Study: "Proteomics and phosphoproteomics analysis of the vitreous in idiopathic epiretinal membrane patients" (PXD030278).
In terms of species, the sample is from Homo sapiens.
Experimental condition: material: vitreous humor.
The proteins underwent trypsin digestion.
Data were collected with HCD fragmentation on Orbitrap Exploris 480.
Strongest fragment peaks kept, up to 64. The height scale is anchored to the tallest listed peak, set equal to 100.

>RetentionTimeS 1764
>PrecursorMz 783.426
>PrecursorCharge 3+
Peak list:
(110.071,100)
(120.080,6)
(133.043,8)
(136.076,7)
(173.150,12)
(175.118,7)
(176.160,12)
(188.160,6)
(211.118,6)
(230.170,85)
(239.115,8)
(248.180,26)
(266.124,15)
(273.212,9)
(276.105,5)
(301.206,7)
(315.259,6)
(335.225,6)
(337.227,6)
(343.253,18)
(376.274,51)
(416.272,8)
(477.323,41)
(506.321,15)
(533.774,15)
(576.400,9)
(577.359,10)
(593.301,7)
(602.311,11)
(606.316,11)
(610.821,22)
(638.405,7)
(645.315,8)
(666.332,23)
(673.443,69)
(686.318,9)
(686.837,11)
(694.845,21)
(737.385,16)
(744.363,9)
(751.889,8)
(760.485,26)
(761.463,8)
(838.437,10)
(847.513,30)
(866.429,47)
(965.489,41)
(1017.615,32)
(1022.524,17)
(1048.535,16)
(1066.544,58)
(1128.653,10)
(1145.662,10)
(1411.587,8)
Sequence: (+229.16)-VYAC(+71.04)EVTHQGLSSPVTK(+229.16) (confidence 0.70)
Observed mass: 2347.256 Da
Peak labels:
110.071 imm(H)
136.076 imm(Y)
211.118 int. TH-CO
230.170 cleaved tag
239.115 int. TH
266.124 int. HQ
337.227 y4 2+
376.274 y1
477.323 y2
576.400 y3
593.301 b8-H2O 2+
602.311 b8 2+
666.332 b9 2+
673.443 y4
694.845 b10 2+
737.385 b4
760.485 y5
838.437 a5
847.513 y6
866.429 b5
965.489 b6
1017.615 y8
1048.535 b7-H2O
1066.544 b7
1128.653 y9-NH3
1145.662 y9